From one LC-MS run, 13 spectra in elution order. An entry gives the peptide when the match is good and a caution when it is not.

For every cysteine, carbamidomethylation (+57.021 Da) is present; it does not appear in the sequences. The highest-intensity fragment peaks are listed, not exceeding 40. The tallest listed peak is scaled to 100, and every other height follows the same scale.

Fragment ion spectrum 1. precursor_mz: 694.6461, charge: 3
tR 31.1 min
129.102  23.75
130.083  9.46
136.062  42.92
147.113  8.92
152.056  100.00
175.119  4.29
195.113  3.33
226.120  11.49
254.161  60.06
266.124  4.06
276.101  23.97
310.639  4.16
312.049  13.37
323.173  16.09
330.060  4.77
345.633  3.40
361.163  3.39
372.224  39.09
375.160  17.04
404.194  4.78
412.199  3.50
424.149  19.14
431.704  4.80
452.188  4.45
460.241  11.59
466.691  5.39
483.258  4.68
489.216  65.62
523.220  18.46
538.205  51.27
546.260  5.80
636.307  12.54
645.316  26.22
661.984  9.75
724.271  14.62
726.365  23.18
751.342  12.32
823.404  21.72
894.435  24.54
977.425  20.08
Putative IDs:
* RPS(ph)HCELDLAEGHQPQK 99%
Peak annotations:
129.102  23.75 (y1-H2O+)
130.083  9.46 (?)
136.062  42.92 (?)
147.113  8.92 (y1+)
152.056  100.00 (?)
175.119  4.29 (?)
195.113  3.33 (?)
226.120  11.49 (internal QP)
254.161  60.06 (b2+)
266.124  4.06 (internal HQ)
276.101  23.97 (?)
310.639  4.16 (b5-H3PO4++)
312.049  13.37 (?)
323.173  16.09 (?)
330.060  4.77 (?)
345.633  3.40 (?)
361.163  3.39 (?)
372.224  39.09 (y3+)
375.160  17.04 (b6-H3PO4++)
404.194  4.78 (?)
412.199  3.50 (?)
424.149  19.14 (b6++)
431.704  4.80 (b7-H3PO4++)
452.188  4.45 (internal EGHQ)
460.241  11.59 (b4-H3PO4+)
466.691  5.39 (?)
483.258  4.68 (y4-NH3+)
489.216  65.62 (b8-H3PO4++)
523.220  18.46 (?)
538.205  51.27 (b8++)
546.260  5.80 (?)
636.307  12.54 (?)
645.316  26.22 (?)
661.984  9.75 (prec-H3PO4+++)
724.271  14.62 (?)
726.365  23.18 (?)
751.342  12.32 (?)
823.404  21.72 (y7+)
894.435  24.54 (y8+)
977.425  20.08 (b8-H3PO4+)

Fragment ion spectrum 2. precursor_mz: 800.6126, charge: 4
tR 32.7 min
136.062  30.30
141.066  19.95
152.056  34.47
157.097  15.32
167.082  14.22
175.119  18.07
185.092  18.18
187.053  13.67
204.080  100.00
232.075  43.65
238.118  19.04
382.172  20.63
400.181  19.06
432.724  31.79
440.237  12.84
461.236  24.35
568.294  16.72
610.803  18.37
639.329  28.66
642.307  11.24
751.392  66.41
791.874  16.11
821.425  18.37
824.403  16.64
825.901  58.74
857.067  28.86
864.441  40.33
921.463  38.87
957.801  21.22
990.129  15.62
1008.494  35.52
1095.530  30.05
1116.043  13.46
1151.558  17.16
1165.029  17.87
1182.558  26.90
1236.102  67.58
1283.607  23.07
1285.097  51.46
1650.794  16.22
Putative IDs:
* CAPSAGSPAAAVGRES(ph)PGAAATSSSGPQAQQHR 80%
* CAPSAGS(ph)PAAAVGRESPGAAATSSSGPQAQQHR 5%
The site of the modification is ambiguous.
Peak annotations under the best match:
136.062  30.30 (?)
141.066  19.95 (?)
152.056  34.47 (?)
157.097  15.32 (internal VG)
167.082  14.22 (internal PS-H2O)
175.119  18.07 (y1+)
185.092  18.18 (internal PS)
187.053  13.67 (?)
204.080  100.00 (a2+)
232.075  43.65 (b2+)
238.118  19.04 (?)
382.172  20.63 (?)
400.181  19.06 (internal PSAGS)
432.724  31.79 (y7++)
440.237  12.84 (y3+)
461.236  24.35 (y8++)
568.294  16.72 (y4+)
610.803  18.37 (?)
639.329  28.66 (y5+)
642.307  11.24 (y12++)
751.392  66.41 (?)
791.874  16.11 (?)
821.425  18.37 (?)
824.403  16.64 (?)
825.901  58.74 (y17++)
857.067  28.86 (y26+++)
864.441  40.33 (y7+)
921.463  38.87 (y8+)
957.801  21.22 (?)
990.129  15.62 (y31+++)
1008.494  35.52 (y9+)
1095.530  30.05 (y10+)
1116.043  13.46 (?)
1151.558  17.16 (?)
1165.029  17.87 (?)
1182.558  26.90 (y11+)
1236.102  67.58 (y26-H3PO4++)
1283.607  23.07 (y12+)
1285.097  51.46 (y26++)
1650.794  16.22 (y17+)

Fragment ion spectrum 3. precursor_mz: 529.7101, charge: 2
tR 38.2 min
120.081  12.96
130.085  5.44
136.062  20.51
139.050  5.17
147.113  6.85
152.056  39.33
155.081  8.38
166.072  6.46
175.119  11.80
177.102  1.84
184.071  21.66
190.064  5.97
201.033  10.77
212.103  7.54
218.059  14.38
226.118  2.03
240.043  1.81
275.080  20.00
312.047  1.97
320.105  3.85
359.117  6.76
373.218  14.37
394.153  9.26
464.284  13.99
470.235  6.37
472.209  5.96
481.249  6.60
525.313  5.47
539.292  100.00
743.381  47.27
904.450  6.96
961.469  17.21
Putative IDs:
* GCGFPS(ph)PTR 99%
Peak annotations:
120.081  12.96 (imm(F))
130.085  5.44 (?)
136.062  20.51 (?)
139.050  5.17 (?)
147.113  6.85 (?)
152.056  39.33 (?)
155.081  8.38 (?)
166.072  6.46 (?)
175.119  11.80 (y1+)
177.102  1.84 (?)
184.071  21.66 (?)
190.064  5.97 (a2+)
201.033  10.77 (?)
212.103  7.54 (?)
218.059  14.38 (b2+)
226.118  2.03 (?)
240.043  1.81 (?)
275.080  20.00 (b3+)
312.047  1.97 (?)
320.105  3.85 (?)
359.117  6.76 (?)
373.218  14.37 (y3+)
394.153  9.26 (?)
464.284  13.99 (?)
470.235  6.37 (?)
472.209  5.96 (?)
481.249  6.60 (?)
525.313  5.47 (?)
539.292  100.00 (y5-H3PO4+)
743.381  47.27 (y7-H3PO4+)
904.450  6.96 (?)
961.469  17.21 (?)

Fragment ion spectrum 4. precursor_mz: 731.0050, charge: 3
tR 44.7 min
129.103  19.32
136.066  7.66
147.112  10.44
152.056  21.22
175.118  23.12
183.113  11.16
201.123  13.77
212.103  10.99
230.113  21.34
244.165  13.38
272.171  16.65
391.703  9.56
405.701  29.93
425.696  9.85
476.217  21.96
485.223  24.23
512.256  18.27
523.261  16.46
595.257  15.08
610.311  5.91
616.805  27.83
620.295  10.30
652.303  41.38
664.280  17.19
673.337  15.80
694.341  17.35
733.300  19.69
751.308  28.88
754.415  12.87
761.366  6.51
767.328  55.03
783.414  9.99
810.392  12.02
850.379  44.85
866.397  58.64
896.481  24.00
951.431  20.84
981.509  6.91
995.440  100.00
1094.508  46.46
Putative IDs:
* RAS(ph)TVSSVTQVEVDENAYR 70%
* RAST(ph)VSSVTQVEVDENAYR 25%
The site of the modification is ambiguous.
Peak annotations under the best match:
129.103  19.32 (?)
136.066  7.66 (?)
147.112  10.44 (?)
152.056  21.22 (?)
175.118  23.12 (y1+)
183.113  11.16 (internal TV-H2O)
201.123  13.77 (internal TV)
212.103  10.99 (internal TQ-H2O)
230.113  21.34 (internal TQ)
244.165  13.38 (?)
272.171  16.65 (?)
391.703  9.56 (?)
405.701  29.93 (?)
425.696  9.85 (b8-H2O++)
476.217  21.96 (b9-H2O++)
485.223  24.23 (b9++)
512.256  18.27 (?)
523.261  16.46 (y4+)
595.257  15.08 (b5+)
610.311  5.91 (?)
616.805  27.83 (?)
620.295  10.30 (?)
652.303  41.38 (y5+)
664.280  17.19 (b6-H2O+)
673.337  15.80 (?)
694.341  17.35 (?)
733.300  19.69 (?)
751.308  28.88 (b7-H2O+)
754.415  12.87 (?)
761.366  6.51 (?)
767.328  55.03 (y6+)
783.414  9.99 (?)
810.392  12.02 (?)
850.379  44.85 (b8-H2O+)
866.397  58.64 (y7+)
896.481  24.00 (?)
951.431  20.84 (b9-H2O+)
981.509  6.91 (?)
995.440  100.00 (y8+)
1094.508  46.46 (y9+)

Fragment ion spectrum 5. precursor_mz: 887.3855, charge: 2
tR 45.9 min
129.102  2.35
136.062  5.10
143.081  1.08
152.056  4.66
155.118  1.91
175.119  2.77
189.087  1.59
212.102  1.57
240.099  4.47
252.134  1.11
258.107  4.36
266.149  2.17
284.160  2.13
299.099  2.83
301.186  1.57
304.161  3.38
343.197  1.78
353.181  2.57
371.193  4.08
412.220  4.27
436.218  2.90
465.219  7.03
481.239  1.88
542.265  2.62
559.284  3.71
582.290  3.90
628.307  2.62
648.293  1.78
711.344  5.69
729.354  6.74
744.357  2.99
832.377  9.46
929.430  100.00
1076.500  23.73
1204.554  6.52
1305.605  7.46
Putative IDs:
* TSS(ph)LTQFPPSQSEER 98%
Peak annotations:
129.102  2.35 (?)
136.062  5.10 (?)
143.081  1.08 (?)
152.056  4.66 (?)
155.118  1.91 (?)
175.119  2.77 (y1+)
189.087  1.59 (b2+)
212.102  1.57 (?)
240.099  4.47 (?)
252.134  1.11 (?)
258.107  4.36 (b3-H3PO4+)
266.149  2.17 (?)
284.160  2.13 (?)
299.099  2.83 (?)
301.186  1.57 (?)
304.161  3.38 (y2+)
343.197  1.78 (internal LTQ)
353.181  2.57 (?)
371.193  4.08 (b4-H3PO4+)
412.220  4.27 (?)
436.218  2.90 (?)
465.219  7.03 (y8++)
481.239  1.88 (?)
542.265  2.62 (?)
559.284  3.71 (?)
582.290  3.90 (?)
628.307  2.62 (?)
648.293  1.78 (y5+)
711.344  5.69 (?)
729.354  6.74 (?)
744.357  2.99 (y13-H3PO4++)
832.377  9.46 (y7+)
929.430  100.00 (y8+)
1076.500  23.73 (y9+)
1204.554  6.52 (y10+)
1305.605  7.46 (y11+)

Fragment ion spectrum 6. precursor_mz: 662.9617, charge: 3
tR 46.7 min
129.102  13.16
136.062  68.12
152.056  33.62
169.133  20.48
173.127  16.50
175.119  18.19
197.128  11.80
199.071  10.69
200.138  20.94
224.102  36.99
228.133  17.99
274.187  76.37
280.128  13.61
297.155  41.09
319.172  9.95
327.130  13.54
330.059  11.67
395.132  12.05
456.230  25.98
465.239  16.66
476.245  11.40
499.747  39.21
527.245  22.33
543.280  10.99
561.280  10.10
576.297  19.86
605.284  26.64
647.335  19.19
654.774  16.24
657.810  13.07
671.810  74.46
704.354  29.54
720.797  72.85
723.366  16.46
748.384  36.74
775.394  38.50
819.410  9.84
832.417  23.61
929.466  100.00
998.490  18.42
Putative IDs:
* S(ph)LSEQPVMDTATATEQAK 70%
* SLS(ph)EQPVMDTATATEQAK 15%
* something else 15%
The site of the modification is ambiguous.
Peak annotations under the best match:
129.102  13.16 (y1-H2O+)
136.062  68.12 (?)
152.056  33.62 (?)
169.133  20.48 (?)
173.127  16.50 (?)
175.119  18.19 (?)
197.128  11.80 (?)
199.071  10.69 (?)
200.138  20.94 (y2-H2O+)
224.102  36.99 (?)
228.133  17.99 (?)
274.187  76.37 (?)
280.128  13.61 (?)
297.155  41.09 (?)
319.172  9.95 (?)
327.130  13.54 (?)
330.059  11.67 (?)
395.132  12.05 (?)
456.230  25.98 (?)
465.239  16.66 (?)
476.245  11.40 (?)
499.747  39.21 (?)
527.245  22.33 (b5-H3PO4+)
543.280  10.99 (?)
561.280  10.10 (?)
576.297  19.86 (y5+)
605.284  26.64 (?)
647.335  19.19 (y6+)
654.774  16.24 (?)
657.810  13.07 (?)
671.810  74.46 (?)
704.354  29.54 (?)
720.797  72.85 (?)
723.366  16.46 (b7-H3PO4+)
748.384  36.74 (y7+)
775.394  38.50 (?)
819.410  9.84 (y8+)
832.417  23.61 (?)
929.466  100.00 (?)
998.490  18.42 (?)

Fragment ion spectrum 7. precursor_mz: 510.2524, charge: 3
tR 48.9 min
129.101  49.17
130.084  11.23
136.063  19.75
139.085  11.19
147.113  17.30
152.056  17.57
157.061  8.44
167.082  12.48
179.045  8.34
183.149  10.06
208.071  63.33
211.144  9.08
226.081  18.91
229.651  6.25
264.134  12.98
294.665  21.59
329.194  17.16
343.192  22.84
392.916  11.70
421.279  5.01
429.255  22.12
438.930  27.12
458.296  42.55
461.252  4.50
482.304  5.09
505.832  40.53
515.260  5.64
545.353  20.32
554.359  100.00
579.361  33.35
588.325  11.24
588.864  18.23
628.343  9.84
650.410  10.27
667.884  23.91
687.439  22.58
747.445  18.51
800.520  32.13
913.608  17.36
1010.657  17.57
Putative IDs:
* S(ph)SS(ph)PPILTKPTLK 60%
* SS(ph)S(ph)PPILTKPTLK 35%
The site of the modification is ambiguous.
Peak annotations under the best match:
129.101  49.17 (y1-H2O+)
130.084  11.23 (y1-NH3+)
136.063  19.75 (?)
139.085  11.19 (?)
147.113  17.30 (y1+)
152.056  17.57 (?)
157.061  8.44 (b2-H3PO4+)
167.082  12.48 (?)
179.045  8.34 (?)
183.149  10.06 (internal PI-CO)
208.071  63.33 (?)
211.144  9.08 (internal PI)
226.081  18.91 (?)
229.651  6.25 (y4++)
264.134  12.98 (?)
294.665  21.59 (?)
329.194  17.16 (?)
343.192  22.84 (?)
392.916  11.70 (?)
421.279  5.01 (internal PPIL)
429.255  22.12 (?)
438.930  27.12 (?)
458.296  42.55 (y4+)
461.252  4.50 (?)
482.304  5.09 (?)
505.832  40.53 (y9++)
515.260  5.64 (?)
545.353  20.32 (y10-H2O++)
554.359  100.00 (y10++)
579.361  33.35 (?)
588.325  11.24 (?)
588.864  18.23 (y11-H3PO4++)
628.343  9.84 (?)
650.410  10.27 (?)
667.884  23.91 (?)
687.439  22.58 (y6+)
747.445  18.51 (?)
800.520  32.13 (y7+)
913.608  17.36 (y8+)
1010.657  17.57 (y9+)

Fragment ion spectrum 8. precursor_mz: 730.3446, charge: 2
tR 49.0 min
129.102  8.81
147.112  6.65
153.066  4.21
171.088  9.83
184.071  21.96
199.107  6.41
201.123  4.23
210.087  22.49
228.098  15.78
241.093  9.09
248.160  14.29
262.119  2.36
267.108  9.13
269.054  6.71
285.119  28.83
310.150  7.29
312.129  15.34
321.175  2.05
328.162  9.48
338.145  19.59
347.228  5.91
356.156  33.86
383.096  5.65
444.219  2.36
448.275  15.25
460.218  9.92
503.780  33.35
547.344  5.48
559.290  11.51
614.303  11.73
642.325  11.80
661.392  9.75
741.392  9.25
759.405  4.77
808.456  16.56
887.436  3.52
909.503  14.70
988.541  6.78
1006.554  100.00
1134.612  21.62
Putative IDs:
* ST(ph)GGAPTFNVTVTK 50%
* S(ph)TGGAPTFNVTVTK 50%
The site of the modification is ambiguous.
Peak annotations under the best match:
129.102  8.81 (y1-H2O+)
147.112  6.65 (y1+)
153.066  4.21 (?)
171.088  9.83 (?)
184.071  21.96 (?)
199.107  6.41 (internal PT)
201.123  4.23 (internal VT)
210.087  22.49 (?)
228.098  15.78 (b3-H3PO4+)
241.093  9.09 (?)
248.160  14.29 (y2+)
262.119  2.36 (internal FN)
267.108  9.13 (?)
269.054  6.71 (b2+)
285.119  28.83 (b4-H3PO4+)
310.150  7.29 (?)
312.129  15.34 (?)
321.175  2.05 (?)
328.162  9.48 (?)
338.145  19.59 (?)
347.228  5.91 (y3+)
356.156  33.86 (b5-H3PO4+)
383.096  5.65 (b4+)
444.219  2.36 (?)
448.275  15.25 (y4+)
460.218  9.92 (internal PTFN)
503.780  33.35 (y9++)
547.344  5.48 (y5+)
559.290  11.51 (internal PTFNV)
614.303  11.73 (?)
642.325  11.80 (?)
661.392  9.75 (y6+)
741.392  9.25 (?)
759.405  4.77 (?)
808.456  16.56 (y7+)
887.436  3.52 (?)
909.503  14.70 (y8+)
988.541  6.78 (y9-H2O+)
1006.554  100.00 (y9+)
1134.612  21.62 (y11+)

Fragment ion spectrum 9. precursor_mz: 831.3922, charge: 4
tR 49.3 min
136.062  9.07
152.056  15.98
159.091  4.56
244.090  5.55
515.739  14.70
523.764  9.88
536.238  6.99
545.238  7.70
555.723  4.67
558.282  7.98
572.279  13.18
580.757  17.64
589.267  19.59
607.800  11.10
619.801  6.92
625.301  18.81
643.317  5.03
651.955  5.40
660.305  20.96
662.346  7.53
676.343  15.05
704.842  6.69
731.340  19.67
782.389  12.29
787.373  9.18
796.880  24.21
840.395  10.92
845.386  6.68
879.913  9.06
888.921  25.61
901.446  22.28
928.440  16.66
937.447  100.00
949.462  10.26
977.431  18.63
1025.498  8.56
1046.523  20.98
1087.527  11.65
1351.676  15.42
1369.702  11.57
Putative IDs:
* KKGDGVLDS(ph)PDSGLPPSPSPSHWGLAAGGGGGER 70%
* KKGDGVLDSPDS(ph)GLPPSPSPSHWGLAAGGGGGER 15%
The site of the modification is ambiguous.
Peak annotations under the best match:
136.062  9.07 (?)
152.056  15.98 (?)
159.091  4.56 (imm(W))
244.090  5.55 (internal GGE)
515.739  14.70 (?)
523.764  9.88 (?)
536.238  6.99 (?)
545.238  7.70 (?)
555.723  4.67 (?)
558.282  7.98 (?)
572.279  13.18 (?)
580.757  17.64 (?)
589.267  19.59 (y7+)
607.800  11.10 (?)
619.801  6.92 (b13-H3PO4++)
625.301  18.81 (y20+++)
643.317  5.03 (?)
651.955  5.40 (?)
660.305  20.96 (y8+)
662.346  7.53 (?)
676.343  15.05 (b14-H3PO4++)
704.842  6.69 (y15++)
731.340  19.67 (y9+)
782.389  12.29 (?)
787.373  9.18 (?)
796.880  24.21 (y17++)
840.395  10.92 (y18++)
845.386  6.68 (?)
879.913  9.06 (y19-H2O++)
888.921  25.61 (y19++)
901.446  22.28 (y11+)
928.440  16.66 (y20-H2O++)
937.447  100.00 (y20++)
949.462  10.26 (?)
977.431  18.63 (?)
1025.498  8.56 (?)
1046.523  20.98 (?)
1087.527  11.65 (y12+)
1351.676  15.42 (b14-H3PO4+)
1369.702  11.57 (?)

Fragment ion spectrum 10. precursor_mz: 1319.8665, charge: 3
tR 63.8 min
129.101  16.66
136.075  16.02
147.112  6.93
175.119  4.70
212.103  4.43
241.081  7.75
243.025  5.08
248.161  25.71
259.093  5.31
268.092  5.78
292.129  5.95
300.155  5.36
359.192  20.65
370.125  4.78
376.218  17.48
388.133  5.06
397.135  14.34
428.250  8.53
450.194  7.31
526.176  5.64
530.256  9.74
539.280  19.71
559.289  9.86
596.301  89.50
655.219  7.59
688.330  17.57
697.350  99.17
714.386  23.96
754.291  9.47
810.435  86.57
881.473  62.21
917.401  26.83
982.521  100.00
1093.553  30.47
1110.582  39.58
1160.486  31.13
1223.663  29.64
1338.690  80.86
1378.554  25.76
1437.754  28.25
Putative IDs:
* KGELMENDQDAM(ox)EYS(ph)S(ph)EEEEVDLQTALTGYQTK 50%
* KGELMENDQDAM(ox)EY(ph)S(ph)SEEEEVDLQTALTGYQTK 25%
* KGELMENDQDAM(ox)EY(ph)SS(ph)EEEEVDLQTALTGYQTK 25%
The site of the modification is ambiguous.
Peak annotations under the best match:
129.101  16.66 (y1-H2O+)
136.075  16.02 (imm(Y))
147.112  6.93 (y1+)
175.119  4.70 (?)
212.103  4.43 (?)
241.081  7.75 (internal EE-H2O)
243.025  5.08 (?)
248.161  25.71 (y2+)
259.093  5.31 (internal EE)
268.092  5.78 (?)
292.129  5.95 (internal YQ)
300.155  5.36 (internal GEL)
359.192  20.65 (y3-NH3+)
370.125  4.78 (internal EEE-H2O)
376.218  17.48 (y3+)
388.133  5.06 (internal EEE)
397.135  14.34 (?)
428.250  8.53 (b4+)
450.194  7.31 (b8-H2O++)
526.176  5.64 (?)
530.256  9.74 (?)
539.280  19.71 (y4+)
559.289  9.86 (b5+)
596.301  89.50 (y5+)
655.219  7.59 (?)
688.330  17.57 (b6+)
697.350  99.17 (y6+)
714.386  23.96 (?)
754.291  9.47 (?)
810.435  86.57 (y7+)
881.473  62.21 (y8+)
917.401  26.83 (b8+)
982.521  100.00 (y9+)
1093.553  30.47 (y10-NH3+)
1110.582  39.58 (y10+)
1160.486  31.13 (b10+)
1223.663  29.64 (y11+)
1338.690  80.86 (y12+)
1378.554  25.76 (b12+)
1437.754  28.25 (y13+)

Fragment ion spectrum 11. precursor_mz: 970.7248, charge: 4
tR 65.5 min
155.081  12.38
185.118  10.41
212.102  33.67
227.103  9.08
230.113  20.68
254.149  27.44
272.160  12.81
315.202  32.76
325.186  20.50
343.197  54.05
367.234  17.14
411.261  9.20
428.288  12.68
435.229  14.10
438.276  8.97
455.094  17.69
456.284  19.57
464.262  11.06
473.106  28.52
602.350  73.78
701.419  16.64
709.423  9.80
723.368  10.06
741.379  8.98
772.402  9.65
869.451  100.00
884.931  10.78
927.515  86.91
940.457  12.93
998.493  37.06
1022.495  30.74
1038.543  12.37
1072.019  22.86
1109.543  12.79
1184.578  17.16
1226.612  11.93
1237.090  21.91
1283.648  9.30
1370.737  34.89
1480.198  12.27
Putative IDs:
* ASAILPGVLGSETLSNEVFQES(ph)EEEKQPEVPSSLAK 90%
Peak annotations:
155.081  12.38 (internal PG)
185.118  10.41 (?)
212.102  33.67 (b3-H2O+)
227.103  9.08 (internal PE)
230.113  20.68 (b3+)
254.149  27.44 (internal PGV)
272.160  12.81 (internal SAI)
315.202  32.76 (a4+)
325.186  20.50 (b4-H2O+)
343.197  54.05 (b4+)
367.234  17.14 (internal LPGV)
411.261  9.20 (?)
428.288  12.68 (a5+)
435.229  14.10 (?)
438.276  8.97 (?)
455.094  17.69 (?)
456.284  19.57 (b5+)
464.262  11.06 (y9++)
473.106  28.52 (?)
602.350  73.78 (y6+)
701.419  16.64 (y7+)
709.423  9.80 (b8+)
723.368  10.06 (?)
741.379  8.98 (?)
772.402  9.65 (?)
869.451  100.00 (?)
884.931  10.78 (y16-H3PO4++)
927.515  86.91 (y9+)
940.457  12.93 (?)
998.493  37.06 (?)
1022.495  30.74 (y18-H3PO4++)
1038.543  12.37 (y10-NH3+)
1072.019  22.86 (?)
1109.543  12.79 (?)
1184.578  17.16 (?)
1226.612  11.93 (?)
1237.090  21.91 (y22-H3PO4++)
1283.648  9.30 (?)
1370.737  34.89 (?)
1480.198  12.27 (?)

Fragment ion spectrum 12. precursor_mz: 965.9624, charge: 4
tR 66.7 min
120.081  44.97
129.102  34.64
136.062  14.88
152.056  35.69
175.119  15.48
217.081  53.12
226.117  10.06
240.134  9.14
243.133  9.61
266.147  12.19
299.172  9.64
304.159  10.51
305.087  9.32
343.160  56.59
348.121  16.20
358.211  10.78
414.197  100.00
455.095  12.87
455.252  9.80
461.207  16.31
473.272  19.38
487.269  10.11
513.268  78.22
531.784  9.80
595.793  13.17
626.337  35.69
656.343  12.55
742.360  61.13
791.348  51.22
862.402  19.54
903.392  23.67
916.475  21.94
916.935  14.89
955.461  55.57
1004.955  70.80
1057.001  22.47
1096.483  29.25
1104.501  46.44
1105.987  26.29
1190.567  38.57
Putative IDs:
* SEMIEKPLFDFSLITTGIQEPQTDETRNS(ph)PTQK 75%
* SEMIEKPLFDFSLITTGIQEPQTDET(ph)RNSPTQK 5%
* SEMIEKPLFDFSLITTGIQEPQT(ph)DETRNSPTQK 5%
The site of the modification is ambiguous.
Peak annotations under the best match:
120.081  44.97 (imm(F))
129.102  34.64 (y1-H2O+)
136.062  14.88 (?)
152.056  35.69 (?)
175.119  15.48 (?)
217.081  53.12 (b2+)
226.117  10.06 (?)
240.134  9.14 (?)
243.133  9.61 (?)
266.147  12.19 (?)
299.172  9.64 (internal GIQ)
304.159  10.51 (?)
305.087  9.32 (?)
343.160  56.59 (?)
348.121  16.20 (b3+)
358.211  10.78 (y3-H2O+)
414.197  100.00 (?)
455.095  12.87 (?)
455.252  9.80 (?)
461.207  16.31 (b4+)
473.272  19.38 (y4+)
487.269  10.11 (?)
513.268  78.22 (?)
531.784  9.80 (?)
595.793  13.17 (b10++)
626.337  35.69 (?)
656.343  12.55 (y6-H3PO4+)
742.360  61.13 (y13-H3PO4++)
791.348  51.22 (y13++)
862.402  19.54 (?)
903.392  23.67 (?)
916.475  21.94 (?)
916.935  14.89 (?)
955.461  55.57 (?)
1004.955  70.80 (y17++)
1057.001  22.47 (y19-H3PO4++)
1096.483  29.25 (?)
1104.501  46.44 (?)
1105.987  26.29 (y19++)
1190.567  38.57 (b10+)

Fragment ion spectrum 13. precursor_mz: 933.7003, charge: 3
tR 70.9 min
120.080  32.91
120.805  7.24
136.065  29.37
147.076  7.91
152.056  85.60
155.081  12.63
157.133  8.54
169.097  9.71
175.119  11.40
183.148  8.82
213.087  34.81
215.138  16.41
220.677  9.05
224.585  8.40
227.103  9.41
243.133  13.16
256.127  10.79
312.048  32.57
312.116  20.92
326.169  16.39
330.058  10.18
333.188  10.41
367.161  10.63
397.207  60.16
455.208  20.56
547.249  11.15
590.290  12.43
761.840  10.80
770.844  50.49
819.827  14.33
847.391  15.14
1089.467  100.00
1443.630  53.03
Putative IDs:
* (pyro)-QEAIPDLEDS(ph)PPVSDS(ph)EEQQESAR 45%
* (pyro)-QEAIPDLEDS(ph)PPVS(ph)DSEEQQESAR 40%
The site of the modification is ambiguous.
Peak annotations under the best match:
120.080  32.91 (?)
120.805  7.24 (?)
136.065  29.37 (?)
147.076  7.91 (?)
152.056  85.60 (?)
155.081  12.63 (?)
157.133  8.54 (?)
169.097  9.71 (?)
175.119  11.40 (y1+)
183.148  8.82 (?)
213.087  34.81 (a2+)
215.138  16.41 (?)
220.677  9.05 (?)
224.585  8.40 (?)
227.103  9.41 (?)
243.133  13.16 (?)
256.127  10.79 (?)
312.048  32.57 (?)
312.116  20.92 (b3+)
326.169  16.39 (internal IPD)
330.058  10.18 (?)
333.188  10.41 (y3+)
367.161  10.63 (?)
397.207  60.16 (internal AIPD)
455.208  20.56 (?)
547.249  11.15 (?)
590.290  12.43 (y5+)
761.840  10.80 (?)
770.844  50.49 (y14-H3PO4++)
819.827  14.33 (?)
847.391  15.14 (y7+)
1089.467  100.00 (?)
1443.630  53.03 (y13-H3PO4+)

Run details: The sample material stems from Homo sapiens. Sample details: material: cancer cell line. The proteins underwent trypsin digestion. Instrument used: Q Exactive Plus.